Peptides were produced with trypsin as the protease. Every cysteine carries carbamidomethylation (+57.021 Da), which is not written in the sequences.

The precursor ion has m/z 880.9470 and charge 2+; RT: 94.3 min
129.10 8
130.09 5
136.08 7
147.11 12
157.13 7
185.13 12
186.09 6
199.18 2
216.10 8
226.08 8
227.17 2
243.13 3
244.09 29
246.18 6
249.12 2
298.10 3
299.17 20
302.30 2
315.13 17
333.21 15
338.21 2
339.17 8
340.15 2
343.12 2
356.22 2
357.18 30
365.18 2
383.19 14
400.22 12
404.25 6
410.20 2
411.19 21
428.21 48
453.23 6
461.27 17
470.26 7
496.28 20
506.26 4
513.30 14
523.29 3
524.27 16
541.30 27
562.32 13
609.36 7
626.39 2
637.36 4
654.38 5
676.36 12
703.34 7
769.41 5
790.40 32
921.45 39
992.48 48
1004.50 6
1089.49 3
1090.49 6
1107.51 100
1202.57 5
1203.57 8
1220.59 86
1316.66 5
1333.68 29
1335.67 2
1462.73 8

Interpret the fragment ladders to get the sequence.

Charge 2+ and m/z 880.9470 put the neutral mass of the precursor at 1759.879 Da.

Reading the y ions from the C-terminus, with water plus a proton (19.018) as the start:
y1 147.11: +128.09 = K
y2 246.18: +99.07 = V
y3 333.21: +87.03 = S
y4 404.25: +71.04 = A
y5 461.27: +57.02 = G
y6 562.32: +101.05 = T
y7 676.36: +114.04 = N
y8 790.40: +114.04 = N
y9 921.45: +131.05 = M
y10 992.48: +71.03 = A
y11 1107.51: +115.03 = D
y12 1220.59: +113.08 = L/I
y13 1333.68: +113.09 = L/I
y14 1462.73: +129.05 = E
Delta (MH+ - last y): 298.16 = a gap, left open

The b ions, taken from the N-terminus, build up from a proton (1.007):
b2 185.13: +184.12 = a gap consistent with A + L/I
b3 299.17: +114.04 = N
b4 428.21: +129.04 = E
b5 541.30: +113.09 = L/I
b6 654.38: +113.08 = L/I
b7 769.41: +115.03 = D

The steps fix [184.12]NELLDAMNNTGASVK, where a mass stands for residues that they leave open. Each L may be isoleucine.

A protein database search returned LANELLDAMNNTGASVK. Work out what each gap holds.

184.12 Da is LA, whose residues add up to 184.121.
Whole peptide: calculated 1759.877 Da, measured 1759.879.

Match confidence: 99%
Assigned peaks: 1107.51 is y(11), 1220.59 is y(12), 992.48 is y(10), 428.21 is b(4), 921.45 is y(9), 790.40 is y(8), 357.18 is int(NEL), 244.09 is int(NE), 1333.68 is y(13), 541.30 is b(5), 411.19 is b(4)-NH3, 299.17 is b(3), 461.27 is y(5), 315.13 is int(ANE), 524.27 is b(5)-NH3, 333.21 is y(3), 513.30 is a(5), 562.32 is y(6), 400.22 is a(4), 676.36 is y(7), 185.13 is b(2), 147.11 is y(1), 216.10 is int(NT), 1203.57 is y(12)-NH3, 129.10 is y(1)-H2O, 1462.73 is y(14), 339.17 is int(NEL-H2O), 226.08 is int(NE-H2O), 470.26 is int(NELL), 157.13 is a(2), 186.09 is int(AN), 246.18 is y(2), 404.25 is y(4), 654.38 is b(6), 769.41 is b(7), 130.09 is y(1)-NH3, 1316.66 is y(13)-NH3, 637.36 is b(6)-NH3, 523.29 is b(5)-H2O, 243.13 is int(EL), 1089.49 is y(11)-H2O, 356.22 is int(ELL), 199.18 is int(LL-CO), 227.17 is int(LL), 338.21 is int(ELL-H2O), 410.20 is b(4)-H2O